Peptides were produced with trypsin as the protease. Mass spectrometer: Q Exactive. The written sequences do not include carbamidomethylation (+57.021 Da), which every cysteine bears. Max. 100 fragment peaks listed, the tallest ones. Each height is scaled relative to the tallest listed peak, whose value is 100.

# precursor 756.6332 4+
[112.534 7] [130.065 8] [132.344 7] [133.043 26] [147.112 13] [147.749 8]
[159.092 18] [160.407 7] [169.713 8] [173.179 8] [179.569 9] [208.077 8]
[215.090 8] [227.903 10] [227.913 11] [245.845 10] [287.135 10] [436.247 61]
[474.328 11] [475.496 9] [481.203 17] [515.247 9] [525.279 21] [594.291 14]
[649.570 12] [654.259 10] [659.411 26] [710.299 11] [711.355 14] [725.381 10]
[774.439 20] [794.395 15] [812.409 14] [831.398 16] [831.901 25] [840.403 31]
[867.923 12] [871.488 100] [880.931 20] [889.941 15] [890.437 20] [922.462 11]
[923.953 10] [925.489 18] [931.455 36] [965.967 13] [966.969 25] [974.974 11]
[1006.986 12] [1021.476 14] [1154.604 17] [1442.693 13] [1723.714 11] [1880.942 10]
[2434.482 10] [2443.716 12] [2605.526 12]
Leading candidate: RPGDVWTLLDQCHTVTCLPDGQTLLK
Confidence: 90%
Alternatives: none in contention
Molecular formula: C131H211N37O41S2
Calculated mass: 3022.5005 Da
Error: +1.1 ppm
Share of listed intensity explained: 58%
Residues the ladder does not order: R1-V5, L9-T14, T16-L18, G21-Q22, T23-L25
Peak identities:
133.043: Imm-C(cam)
147.112: y1+
159.092: Imm-W
287.135: internal GQT
436.247: y8++
474.328: y4+
525.279: b5+
659.411: y6+
711.355: b6+
774.439: y7+
794.395: b7-H2O+
812.409: b7+
831.398: b14-H2O++
831.901: b14-NH3++
840.403: b14++
871.488: y8+
880.931: b15-H2O++
889.941: b15++
890.437: b15++ iso1
925.489: b8+
931.455: b16-H2O++